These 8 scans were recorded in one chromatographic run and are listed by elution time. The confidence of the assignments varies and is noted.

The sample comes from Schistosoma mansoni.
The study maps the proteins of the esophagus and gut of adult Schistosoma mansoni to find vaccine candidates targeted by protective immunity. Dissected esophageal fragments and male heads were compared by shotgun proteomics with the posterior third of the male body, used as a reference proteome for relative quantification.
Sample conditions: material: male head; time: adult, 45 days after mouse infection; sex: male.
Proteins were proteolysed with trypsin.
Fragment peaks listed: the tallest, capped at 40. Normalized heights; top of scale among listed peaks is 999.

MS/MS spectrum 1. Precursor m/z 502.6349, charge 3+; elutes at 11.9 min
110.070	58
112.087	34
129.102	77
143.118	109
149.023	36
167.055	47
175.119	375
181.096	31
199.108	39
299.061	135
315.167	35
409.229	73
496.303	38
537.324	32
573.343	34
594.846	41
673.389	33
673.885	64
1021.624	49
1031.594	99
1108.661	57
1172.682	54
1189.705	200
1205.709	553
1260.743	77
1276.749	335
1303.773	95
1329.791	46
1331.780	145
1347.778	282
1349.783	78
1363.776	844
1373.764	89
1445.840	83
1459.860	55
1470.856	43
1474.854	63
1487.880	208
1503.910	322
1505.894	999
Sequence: not identified
Observed mass: 1504.883 Da

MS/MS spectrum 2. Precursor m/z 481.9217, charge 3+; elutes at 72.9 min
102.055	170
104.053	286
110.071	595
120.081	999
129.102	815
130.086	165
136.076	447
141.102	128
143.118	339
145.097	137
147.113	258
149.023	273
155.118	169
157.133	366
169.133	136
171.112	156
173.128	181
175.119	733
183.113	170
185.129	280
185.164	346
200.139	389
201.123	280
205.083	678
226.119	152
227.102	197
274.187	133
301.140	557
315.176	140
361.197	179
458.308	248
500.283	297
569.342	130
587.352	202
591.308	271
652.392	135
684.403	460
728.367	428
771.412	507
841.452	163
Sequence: NIGGM(ox)ILHSELSR at M+1
Certainty: 0.75
Observed mass: 1442.743 Da (M+1 peak)
Assignments:
175.119,y_1
591.308,y_5
728.367,y_6
841.452,y_7
200.139,a_2
102.055,imm. E
104.053,imm. M
110.071,imm. H

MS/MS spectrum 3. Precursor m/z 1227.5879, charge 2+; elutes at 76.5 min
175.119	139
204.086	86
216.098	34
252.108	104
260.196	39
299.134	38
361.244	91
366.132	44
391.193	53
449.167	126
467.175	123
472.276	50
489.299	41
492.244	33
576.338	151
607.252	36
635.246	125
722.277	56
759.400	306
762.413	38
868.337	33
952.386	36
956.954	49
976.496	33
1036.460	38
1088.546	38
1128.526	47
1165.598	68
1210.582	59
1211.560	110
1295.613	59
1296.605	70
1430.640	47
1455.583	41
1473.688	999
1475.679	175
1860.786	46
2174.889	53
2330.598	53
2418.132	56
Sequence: HNEVNTNSNLQNSLEPAVESTR at M+1
Certainty: 0.55
Observed mass: 2453.161 Da (M+1 peak)
Assignments:
175.119,y_1
492.244,y_4
759.400,y_7
1088.546,y_10
252.108,b_2

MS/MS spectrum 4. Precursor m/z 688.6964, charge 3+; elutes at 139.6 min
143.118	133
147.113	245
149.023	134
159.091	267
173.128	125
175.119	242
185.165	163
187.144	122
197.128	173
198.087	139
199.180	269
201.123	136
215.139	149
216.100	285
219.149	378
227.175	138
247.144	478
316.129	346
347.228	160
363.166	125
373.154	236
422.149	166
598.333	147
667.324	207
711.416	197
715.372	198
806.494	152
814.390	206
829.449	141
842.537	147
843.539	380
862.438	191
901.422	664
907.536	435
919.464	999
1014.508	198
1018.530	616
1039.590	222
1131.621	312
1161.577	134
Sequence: WELTIPSAN(deam)GSPVINHLSK
Certainty: 0.70
Observed mass: 2063.067 Da
Assignments:
147.113,y_1
347.228,y_3
598.333,y_5
711.416,y_6
907.536,y_8
316.129,b_2
159.091,imm. W

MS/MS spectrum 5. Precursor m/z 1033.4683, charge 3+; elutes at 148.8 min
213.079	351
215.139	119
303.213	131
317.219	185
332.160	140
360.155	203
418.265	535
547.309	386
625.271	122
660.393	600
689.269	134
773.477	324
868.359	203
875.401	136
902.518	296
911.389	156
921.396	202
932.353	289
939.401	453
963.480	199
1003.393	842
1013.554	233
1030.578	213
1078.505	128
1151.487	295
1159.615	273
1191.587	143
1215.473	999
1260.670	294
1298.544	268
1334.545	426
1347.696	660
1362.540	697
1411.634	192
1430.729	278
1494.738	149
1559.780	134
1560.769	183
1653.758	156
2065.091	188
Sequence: MM(diox)SGIHQDAPDFIEM(ox)STEQEILETGIK
Certainty: 0.45
Other contenders: M(diox)MSGIHQDAPDFIEM(ox)STEQEILETGIK [0.40]
Protein match: ATP synthase subunit beta (A0A3Q0KEM2)
Protein positions: 151-177
Observed mass: 3097.383 Da
Assignments under the best match:
317.219,y_3
418.265,y_4
547.309,y_5
660.393,y_6
773.477,y_7
902.518,y_8
1030.578,y_9
1159.615,y_10
1260.670,y_11
1347.696,y_12
1494.738,y_13
689.269,b_6
932.353,b_8
1003.393,b_9
1215.473,b_11
1362.540,b_12
1013.554,y_9-NH3
1430.729,y_13-CH4SO
1559.780,y_14-CH4SO
1334.545,a_12
360.155,internal-PDF

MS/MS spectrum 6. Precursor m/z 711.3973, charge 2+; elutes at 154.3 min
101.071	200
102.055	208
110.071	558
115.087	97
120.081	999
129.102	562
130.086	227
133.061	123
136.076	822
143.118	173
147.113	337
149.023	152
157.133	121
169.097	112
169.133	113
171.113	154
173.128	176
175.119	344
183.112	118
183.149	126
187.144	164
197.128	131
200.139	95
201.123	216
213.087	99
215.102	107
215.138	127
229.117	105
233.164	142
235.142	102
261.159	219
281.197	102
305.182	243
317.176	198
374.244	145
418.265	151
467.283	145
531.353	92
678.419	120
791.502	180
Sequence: VN(deam)SETVLFIIASK
Certainty: 0.99
Formula: C65H108N14O21
Bonds covered: 7 of 12
Protein match: Glucose-6-phosphate isomerase (G4VPH5)
Protein positions: 190-202
Observed mass: 1420.780 Da
Assignments:
147.113,y_1
305.182,y_3
418.265,y_4
531.353,y_5
678.419,y_6
791.502,y_7
215.102,b_2
129.102,y_1-H2O
130.086,y_1-NH3
374.244,internal-LFI
102.055,imm. E
120.081,imm. F

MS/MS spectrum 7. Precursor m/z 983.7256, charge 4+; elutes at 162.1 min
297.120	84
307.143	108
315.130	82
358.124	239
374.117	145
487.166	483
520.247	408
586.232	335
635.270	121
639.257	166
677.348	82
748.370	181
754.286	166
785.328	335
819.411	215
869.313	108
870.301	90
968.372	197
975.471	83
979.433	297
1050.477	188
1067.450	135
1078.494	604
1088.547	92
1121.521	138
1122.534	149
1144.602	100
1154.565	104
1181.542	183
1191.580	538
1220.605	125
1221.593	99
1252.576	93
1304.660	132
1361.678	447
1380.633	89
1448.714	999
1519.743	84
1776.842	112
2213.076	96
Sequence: ADLPSHVLNM(cam)LDNFPPSLHPMSQLVAAC(cam)AALNSESK
Certainty: 0.20
Other contenders: ADLPSH(cam)VLNMLDNFPPSLHPMSQLVAAC(cam)AALNSESK [0.10]; (cam)-ADLPSHVLNMLDNFPPSLHPMSQLVAAC(cam)AALNSESK [0.05]
Observed mass: 3930.873 Da
Assignments under the best match:
677.348,y_6
748.370,y_7
819.411,y_8
979.433,y_9
1050.477,y_10
1121.521,y_11
1220.605,y_12
1776.842,y_17
1154.565,y_22 2+
1122.534,y_11 13C

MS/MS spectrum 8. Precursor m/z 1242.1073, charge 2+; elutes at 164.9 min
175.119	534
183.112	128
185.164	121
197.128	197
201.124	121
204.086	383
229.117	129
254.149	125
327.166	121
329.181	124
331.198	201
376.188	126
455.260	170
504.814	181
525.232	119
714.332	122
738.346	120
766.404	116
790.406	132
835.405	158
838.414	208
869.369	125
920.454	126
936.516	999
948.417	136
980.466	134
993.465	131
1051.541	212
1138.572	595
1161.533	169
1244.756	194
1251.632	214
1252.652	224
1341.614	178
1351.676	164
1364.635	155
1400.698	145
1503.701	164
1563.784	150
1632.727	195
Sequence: SGSIC(cam)ASELQQALSN(deam)GLGTSFNIK
Certainty: 0.60
Observed mass: 2482.200 Da
Assignments:
766.404,y_7
936.516,y_9
1051.541,y_10
1138.572,y_11
1161.533,b_11
327.166,b_4-H2O
329.181,internal-GLGT